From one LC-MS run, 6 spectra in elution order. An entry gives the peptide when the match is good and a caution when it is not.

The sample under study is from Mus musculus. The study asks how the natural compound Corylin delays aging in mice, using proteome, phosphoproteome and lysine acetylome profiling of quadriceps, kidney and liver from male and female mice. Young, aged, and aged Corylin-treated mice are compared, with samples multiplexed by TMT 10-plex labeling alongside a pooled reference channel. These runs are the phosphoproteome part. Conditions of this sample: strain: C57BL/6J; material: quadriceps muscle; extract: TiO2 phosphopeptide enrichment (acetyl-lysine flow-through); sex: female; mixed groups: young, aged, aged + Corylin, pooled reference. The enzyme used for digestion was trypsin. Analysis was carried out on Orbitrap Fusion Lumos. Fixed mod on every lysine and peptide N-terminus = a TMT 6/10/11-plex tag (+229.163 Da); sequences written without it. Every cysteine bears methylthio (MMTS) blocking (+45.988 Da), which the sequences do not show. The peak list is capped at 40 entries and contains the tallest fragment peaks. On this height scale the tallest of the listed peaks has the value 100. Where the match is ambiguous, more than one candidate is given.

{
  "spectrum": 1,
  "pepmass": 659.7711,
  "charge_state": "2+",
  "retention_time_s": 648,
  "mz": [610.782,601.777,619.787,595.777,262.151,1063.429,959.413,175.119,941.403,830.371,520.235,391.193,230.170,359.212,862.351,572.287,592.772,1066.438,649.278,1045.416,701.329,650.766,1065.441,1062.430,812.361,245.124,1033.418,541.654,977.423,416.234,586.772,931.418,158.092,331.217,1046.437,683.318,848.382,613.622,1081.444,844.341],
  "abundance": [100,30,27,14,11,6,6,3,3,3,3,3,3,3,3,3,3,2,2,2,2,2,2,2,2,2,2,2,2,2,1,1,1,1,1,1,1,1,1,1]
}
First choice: EGS[Phospho]SEEESR
Reliability: 50%
Could also be: EGSS[Phospho]EEESR (45%)
The doubt is over which residue is modified.
Protein's organism: Mus musculus
Observed mass: 1317.528 Da
Fragment assignments (first sequence):
175.119 y1
262.151 y2
391.193 y3
520.235 y4
649.278 y5
359.212 b1
416.234 b2
158.092 y1-NH3
245.124 y2-NH3
862.351 y8-H3PO4
572.287 b4-H3PO4
701.329 b5-H3PO4
830.371 b6-H3PO4
959.413 b7-H3PO4
1046.437 b8-H3PO4
331.217 a1
610.782 prec-H3PO4(2+)
650.766 prec-H2O(2+)
230.170 cleaved tag

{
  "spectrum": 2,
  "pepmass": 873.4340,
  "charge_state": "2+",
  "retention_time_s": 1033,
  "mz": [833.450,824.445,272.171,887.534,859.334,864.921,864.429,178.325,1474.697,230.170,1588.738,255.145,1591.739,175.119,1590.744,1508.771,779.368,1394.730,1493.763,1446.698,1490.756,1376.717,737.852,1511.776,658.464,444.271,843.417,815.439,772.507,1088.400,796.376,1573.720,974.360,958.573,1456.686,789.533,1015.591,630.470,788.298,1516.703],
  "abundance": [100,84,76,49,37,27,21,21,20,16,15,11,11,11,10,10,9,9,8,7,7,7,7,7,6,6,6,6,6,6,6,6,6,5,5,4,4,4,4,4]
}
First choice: AKNDAGY[Phospho]SEPR
Reliability: 99%
Calculated mass: 1744.8551 Da
Intensity explained: 62%
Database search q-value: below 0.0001
Protein's organism: Mus musculus
Observed mass: 1744.853 Da
Fragment assignments:
175.119 y1
272.171 y2
788.298 y6
859.334 y7
974.360 y8
1088.400 y9
658.464 b2
772.507 b3
887.534 b4
958.573 b5
1015.591 b6
1474.697 b9
737.852 b9(2+)
255.145 y2-NH3
1456.686 b9-H2O
630.470 a2
1446.698 a9
824.445 prec-H3PO4(2+)
864.429 prec-H2O(2+)
864.921 prec-NH3(2+)
230.170 cleaved tag

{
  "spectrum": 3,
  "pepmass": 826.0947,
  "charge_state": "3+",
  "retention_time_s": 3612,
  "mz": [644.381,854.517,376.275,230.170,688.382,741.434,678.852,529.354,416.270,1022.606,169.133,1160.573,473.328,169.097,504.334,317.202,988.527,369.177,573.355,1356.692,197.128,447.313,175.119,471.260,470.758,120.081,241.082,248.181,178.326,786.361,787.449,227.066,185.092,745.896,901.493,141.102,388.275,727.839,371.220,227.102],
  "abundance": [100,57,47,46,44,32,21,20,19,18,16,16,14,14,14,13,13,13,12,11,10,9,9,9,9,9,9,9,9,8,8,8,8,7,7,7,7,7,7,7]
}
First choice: SVIDPIPAPVGDSNVDS[Phospho]GAK
Reliability: 99%
Calculated mass: 2475.2664 Da
Intensity explained: 84%
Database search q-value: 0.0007
Protein's organism: Mus musculus
Observed mass: 2475.262 Da
Fragment assignments:
376.275 y1
447.313 y2
504.334 y3
786.361 y5
727.839 y12(2+)
317.202 b1
416.270 b2
529.354 b3
644.381 b4
741.434 b5
854.517 b6
1022.606 b8
573.355 y4-H3PO4
688.382 y5-H3PO4
787.449 y6-H3PO4
901.493 y7-H3PO4
988.527 y8-H3PO4
1160.573 y10-H3PO4
1356.692 y12-H3PO4
678.852 y12-H3PO4(2+)
388.275 a2
141.102 internal PA-CO
169.097 internal PA
169.133 internal PV-CO
197.128 internal PV
369.177 internal PVGD
230.170 cleaved tag

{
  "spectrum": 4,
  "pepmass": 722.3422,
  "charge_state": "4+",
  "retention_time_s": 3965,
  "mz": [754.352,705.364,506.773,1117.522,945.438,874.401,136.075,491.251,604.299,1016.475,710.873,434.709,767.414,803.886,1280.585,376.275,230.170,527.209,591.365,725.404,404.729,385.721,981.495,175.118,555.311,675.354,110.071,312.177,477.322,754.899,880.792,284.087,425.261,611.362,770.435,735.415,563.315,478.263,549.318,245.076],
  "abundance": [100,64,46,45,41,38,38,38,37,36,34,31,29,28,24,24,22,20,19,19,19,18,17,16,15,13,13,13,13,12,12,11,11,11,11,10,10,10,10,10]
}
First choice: RVS[Phospho]TDLPEGQDVYTAACNSVIHR
Reliability: 50%
Could also be: RVST[Phospho]DLPEGQDVYTAACNSVIHR (45%)
The doubt is over which residue is modified.
Protein's organism: Mus musculus
Observed mass: 2885.340 Da
Fragment assignments (first sequence):
175.118 y1
312.177 y2
425.261 y3
611.362 y5
725.404 y6
874.401 y7
945.438 y8
1016.475 y9
1117.522 y10
1280.585 y11
434.709 b5(2+)
981.495 b6
491.251 b6(2+)
604.299 b8(2+)
754.352 b11(2+)
803.886 b12(2+)
770.435 b5-H3PO4
385.721 b5-H3PO4(2+)
555.311 b8-H3PO4(2+)
705.364 b11-H3PO4(2+)
754.899 b12-H3PO4(2+)
527.209 internal PEGQD
110.071 immonium H
136.075 immonium Y
230.170 cleaved tag

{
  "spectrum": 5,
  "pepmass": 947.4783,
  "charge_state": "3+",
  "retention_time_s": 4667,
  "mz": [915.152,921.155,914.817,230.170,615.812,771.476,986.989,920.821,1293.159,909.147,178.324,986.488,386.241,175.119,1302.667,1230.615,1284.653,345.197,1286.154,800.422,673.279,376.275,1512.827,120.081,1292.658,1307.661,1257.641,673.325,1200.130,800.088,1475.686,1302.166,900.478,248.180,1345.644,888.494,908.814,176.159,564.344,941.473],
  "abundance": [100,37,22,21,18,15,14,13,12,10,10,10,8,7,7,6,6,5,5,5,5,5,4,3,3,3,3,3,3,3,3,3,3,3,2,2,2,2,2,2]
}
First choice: DKS[Phospho]PSSLLEDAKETCFTR
Reliability: 90%
Calculated mass: 2839.4106 Da
Intensity explained: 37%
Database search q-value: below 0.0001
Protein's organism: Mus musculus
Observed mass: 2839.413 Da
Fragment assignments:
175.119 y1
673.279 y5
1230.615 y8
615.812 y8(2+)
1345.644 y9
673.325 y9(2+)
986.488 y15(2+)
345.197 b1
771.476 b3-H3PO4
386.241 b3-H3PO4(2+)
1512.827 b10-H3PO4
914.817 prec-H3PO4(3+)
941.473 prec-H2O(3+)
120.081 immonium F
230.170 cleaved tag
986.989 y15(2+) M+1

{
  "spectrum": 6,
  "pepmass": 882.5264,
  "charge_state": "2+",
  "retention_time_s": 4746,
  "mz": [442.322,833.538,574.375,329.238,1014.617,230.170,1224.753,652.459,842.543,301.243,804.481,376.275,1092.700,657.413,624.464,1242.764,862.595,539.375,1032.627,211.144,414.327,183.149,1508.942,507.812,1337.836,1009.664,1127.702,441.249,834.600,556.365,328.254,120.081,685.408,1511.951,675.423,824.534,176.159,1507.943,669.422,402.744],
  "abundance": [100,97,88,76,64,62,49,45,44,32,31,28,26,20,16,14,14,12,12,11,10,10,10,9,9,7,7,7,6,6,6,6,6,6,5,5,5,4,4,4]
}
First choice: VLPLPIFT[Phospho]PTK
Reliability: 99%
Calculated mass: 1763.0404 Da
Intensity explained: 87%
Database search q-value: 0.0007
Observed mass: 1763.038 Da
Fragment assignments:
376.275 y1
574.375 y3
329.238 b1
442.322 b2
539.375 b3
652.459 b4
862.595 b6
1009.664 b7
556.365 y3-H2O
657.413 y4-H3PO4
804.481 y5-H3PO4
402.744 y5-H3PO4(2+)
1014.617 y7-H3PO4
507.812 y7-H3PO4(2+)
1127.702 y8-H3PO4
1224.753 y9-H3PO4
1337.836 y10-H3PO4
669.422 y10-H3PO4(2+)
1092.700 b8-H3PO4
301.243 a1
414.327 a2
624.464 a4
834.600 a6
833.538 prec-H3PO4(2+)
183.149 internal LP-CO
211.144 internal LP
120.081 immonium F
230.170 cleaved tag